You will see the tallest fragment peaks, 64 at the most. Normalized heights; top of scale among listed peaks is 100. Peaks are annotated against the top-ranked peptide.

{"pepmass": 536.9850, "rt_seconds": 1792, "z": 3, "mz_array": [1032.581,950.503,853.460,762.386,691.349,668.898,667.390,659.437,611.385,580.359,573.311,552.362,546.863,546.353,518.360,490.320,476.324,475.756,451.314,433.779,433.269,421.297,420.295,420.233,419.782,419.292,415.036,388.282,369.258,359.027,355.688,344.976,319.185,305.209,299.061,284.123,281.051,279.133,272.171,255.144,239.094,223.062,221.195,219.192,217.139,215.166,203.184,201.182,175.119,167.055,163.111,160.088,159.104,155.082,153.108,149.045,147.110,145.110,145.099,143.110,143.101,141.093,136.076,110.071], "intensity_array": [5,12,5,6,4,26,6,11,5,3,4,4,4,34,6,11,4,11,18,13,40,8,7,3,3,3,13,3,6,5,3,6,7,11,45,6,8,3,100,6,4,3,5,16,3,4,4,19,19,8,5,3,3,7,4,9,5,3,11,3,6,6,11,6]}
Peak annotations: y1 = 451.314 | y2 = 580.359 | y3 = 667.390 | y5 = 853.460 | y6 = 950.503 | y6++ = 475.756 | b1 = 433.269 | b2 = 546.353 | b3 = 659.437 | a2 = 518.360 | int PGE = 284.123 | intact tag = 305.209
Rank 1: (itraq8)-QIIPGESQ(deam)K(itraq8)
Match probability: 99%
Also possible: none
Calculated mass: 1607.9344 Da
From protein: Transgelin (C7M84_003918, A0A423TLY4)
Observed mass: 1607.933 Da
Residues the ladder does not order: G5-E6

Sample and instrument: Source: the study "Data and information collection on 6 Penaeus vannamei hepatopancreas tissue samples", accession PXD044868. The specimen is from Penaeus vannamei. Conditions of this sample: material: hepatopancreas; treatment: white spot syndrome virus infection; time: 12 h post infection. Enzymatic digestion was performed using trypsin. The mass spectrometer was Q Exactive HF.